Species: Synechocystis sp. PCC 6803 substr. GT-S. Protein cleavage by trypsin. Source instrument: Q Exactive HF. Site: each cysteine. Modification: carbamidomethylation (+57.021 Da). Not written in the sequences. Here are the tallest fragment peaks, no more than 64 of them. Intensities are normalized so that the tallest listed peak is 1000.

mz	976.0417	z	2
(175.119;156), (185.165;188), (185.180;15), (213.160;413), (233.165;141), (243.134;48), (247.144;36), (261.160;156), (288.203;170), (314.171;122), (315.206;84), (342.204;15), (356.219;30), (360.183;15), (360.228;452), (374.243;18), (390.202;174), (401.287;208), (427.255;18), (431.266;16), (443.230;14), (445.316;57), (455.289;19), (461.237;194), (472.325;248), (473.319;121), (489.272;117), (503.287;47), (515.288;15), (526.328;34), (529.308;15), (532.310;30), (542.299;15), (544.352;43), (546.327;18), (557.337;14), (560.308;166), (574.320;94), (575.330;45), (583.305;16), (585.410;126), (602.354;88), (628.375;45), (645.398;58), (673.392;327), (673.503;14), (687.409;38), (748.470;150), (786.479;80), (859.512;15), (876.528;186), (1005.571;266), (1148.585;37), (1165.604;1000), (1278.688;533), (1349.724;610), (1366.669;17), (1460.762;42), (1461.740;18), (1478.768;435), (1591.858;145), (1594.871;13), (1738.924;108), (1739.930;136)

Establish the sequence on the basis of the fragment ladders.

Taking the precursor at m/z 976.0417 with its charge of 2+, we get a neutral mass of 1950.069 Da.

y ladder from the C-terminus, baseline water + proton = 19.018:
y1 175.119: +156.101 = R
y2 288.203: +113.084 = L/I
y3 401.287: +113.084 = L/I
y4 472.325: +71.038 = A
y5 585.410: +113.085 = L/I
y6 748.470: +163.060 = Y
y7 876.528: +128.058 = Q
y8 1005.571: +129.043 = E
y9 1165.604: +160.033 = C(+57.02)
y10 1278.688: +113.084 = L/I
y11 1349.724: +71.036 = A
y12 1478.768: +129.044 = E
y13 1591.858: +113.090 = L/I
y14 1738.924: +147.066 = F
Whole peptide (MH+) minus the last y ion: 212.15 = a gap that fits L/I + V (order open)

b series, N-terminal residue first, counted from a proton (1.007):
b2 213.160: +212.153 = a gap that fits L/I + V (order open)
b3 360.228: +147.068 = F
b5 602.354: +242.126 = a gap that fits E + L/I, or K + N (order open)
b6 673.392: +71.038 = A
b7 786.479: +113.087 = L/I
b ion 1366.669: +580.190 = a gap that this step does not resolve

The steps fix {212.153}FLEALCEQYLALLR, where a mass stands for residues that they leave open. L stands for leucine or isoleucine, which have the same mass.

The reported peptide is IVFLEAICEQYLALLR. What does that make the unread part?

Gap 212.153 -> IV (212.152)
Total: 1950.065 Da calculated, 1950.069 Da from the precursor.

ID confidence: high
Ion assignments: 175.119 -> y1, 185.165 -> a2, 213.160 -> b2, 233.165 -> internal-FL-CO, 243.134 -> internal-LE, 247.144 -> internal-VF, 261.160 -> internal-FL, 288.203 -> y2, 314.171 -> internal-LEA, 360.228 -> b3, 390.202 -> internal-FLE, 401.287 -> y3, 427.255 -> internal-LEAI, 461.237 -> internal-FLEA, 472.325 -> y4, 489.272 -> internal-VFLE, 503.287 -> y8²⁺, 583.305 -> y9²⁺, 585.410 -> y5, 602.354 -> b5, 645.398 -> a6, 673.392 -> b6, 748.470 -> y6, 786.479 -> b7, 859.512 -> y7-NH3, 876.528 -> y7, 1005.571 -> y8, 1148.585 -> y9-NH3, 1165.604 -> y9, 1278.688 -> y10, 1349.724 -> y11, 1366.669 -> b11, 1460.762 -> y12-H2O, 1461.740 -> b12-H2O, 1478.768 -> y12, 1591.858 -> y13, 1738.924 -> y14, 1739.930 -> y14 isotope